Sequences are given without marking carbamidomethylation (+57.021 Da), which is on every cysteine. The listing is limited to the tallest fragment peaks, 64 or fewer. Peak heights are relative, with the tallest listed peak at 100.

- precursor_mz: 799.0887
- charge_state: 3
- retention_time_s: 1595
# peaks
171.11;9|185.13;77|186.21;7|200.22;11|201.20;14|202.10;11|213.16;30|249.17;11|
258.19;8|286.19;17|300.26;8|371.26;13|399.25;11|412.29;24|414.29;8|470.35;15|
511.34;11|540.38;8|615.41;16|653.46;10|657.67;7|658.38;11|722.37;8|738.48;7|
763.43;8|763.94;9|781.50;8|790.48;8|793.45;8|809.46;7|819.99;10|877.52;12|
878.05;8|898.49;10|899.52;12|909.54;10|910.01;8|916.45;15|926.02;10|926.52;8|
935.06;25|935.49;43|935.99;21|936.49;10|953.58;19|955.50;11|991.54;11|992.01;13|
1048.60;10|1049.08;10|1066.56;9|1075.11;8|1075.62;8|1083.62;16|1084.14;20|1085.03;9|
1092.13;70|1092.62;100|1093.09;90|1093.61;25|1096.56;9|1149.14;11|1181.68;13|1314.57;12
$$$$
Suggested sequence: VISNIDDLSEKDLGSANLVHQK
Est. probability: 99%
Alternatives: none in contention
PTMs: none; Share of listed intensity explained: 35%; Cleavages seen: 13 of 21; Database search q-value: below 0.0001; Protein's organism: Nitrosopumilus maritimus; Order not shown by the fragments: V1-I2, S9-K11, G14-S15, N17-L18, H20-K22
Ion assignments: [(185.13, "a2"), (213.16, "b2"), (258.19, "y2-NH3"), (300.26, "b3"), (412.29, "y3"), (414.29, "b4"), (511.34, "y4"), (738.48, "y6"), (763.43, "y14++"), (793.45, "p-H2O+++"), (809.46, "y7"), (819.99, "y15++"), (877.52, "y16++ or b17-H2O++"), (935.06, "y17++"), (953.58, "y9"), (992.01, "y18++"), (1048.60, "y19++ or y10-H2O"), (1066.56, "y10"), (1092.13, "y20++"), (1181.68, "y11")]

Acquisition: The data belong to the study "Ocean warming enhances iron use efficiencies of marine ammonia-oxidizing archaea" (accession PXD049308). Source organism: Nitrosopumilus maritimus SCM1. The sample: strain: SCM1; material: whole cells; medium: trace metal clean medium with 1 mM ammonia. Digestion of the proteins employed trypsin. The instrument was Orbitrap Fusion. Fragment tolerance: 0.5 m/z.